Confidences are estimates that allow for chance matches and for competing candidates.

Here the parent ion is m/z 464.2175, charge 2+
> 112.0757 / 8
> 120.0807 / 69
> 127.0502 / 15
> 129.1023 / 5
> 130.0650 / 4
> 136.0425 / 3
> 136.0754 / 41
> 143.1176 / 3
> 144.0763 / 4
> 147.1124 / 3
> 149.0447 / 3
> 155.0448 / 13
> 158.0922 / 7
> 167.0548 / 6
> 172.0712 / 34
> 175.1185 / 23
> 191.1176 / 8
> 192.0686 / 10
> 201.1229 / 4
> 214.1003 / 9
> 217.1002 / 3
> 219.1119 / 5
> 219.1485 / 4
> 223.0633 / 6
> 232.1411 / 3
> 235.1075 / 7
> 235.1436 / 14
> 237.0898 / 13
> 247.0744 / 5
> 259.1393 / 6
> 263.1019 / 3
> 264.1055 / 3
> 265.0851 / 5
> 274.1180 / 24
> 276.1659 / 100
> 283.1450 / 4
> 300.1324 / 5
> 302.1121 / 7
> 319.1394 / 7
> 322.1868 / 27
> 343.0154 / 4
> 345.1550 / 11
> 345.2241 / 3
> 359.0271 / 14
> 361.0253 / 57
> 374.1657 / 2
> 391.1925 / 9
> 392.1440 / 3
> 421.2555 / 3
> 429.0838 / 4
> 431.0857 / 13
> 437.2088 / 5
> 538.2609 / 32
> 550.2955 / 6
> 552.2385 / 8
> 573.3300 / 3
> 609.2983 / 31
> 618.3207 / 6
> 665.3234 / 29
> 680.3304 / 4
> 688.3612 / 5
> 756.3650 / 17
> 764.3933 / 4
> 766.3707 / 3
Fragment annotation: y2 at 276.1659, imm. F at 120.0807, b2 at 172.0712, y4 at 538.2609, y5 at 609.2983, y1 at 175.1185, y6 at 756.3650, b2-NH3 at 155.0448, y3 at 391.1925, internal FA-CO at 191.1176, b3 at 319.1394, b3-NH3 at 302.1121, y1-NH3 at 158.0922, internal FD-CO at 235.1075, y2-NH3 at 259.1393, internal FA at 219.1119, a2 at 144.0763, internal FD at 263.1019, y3-NH3 at 374.1657
Proposed sequence: GNFAFDTR [0.90]
Molecular formula: C41H58N12O13; Precursor mass error: -4.5 ppm; Share of listed intensity explained: 48%; Bonds covered: 6 of 7; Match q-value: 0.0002; Observed mass: 926.420 Da

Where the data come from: The enzyme used for digestion was trypsin. The instrument in this experiment was Q Exactive; ions were fragmented by HCD.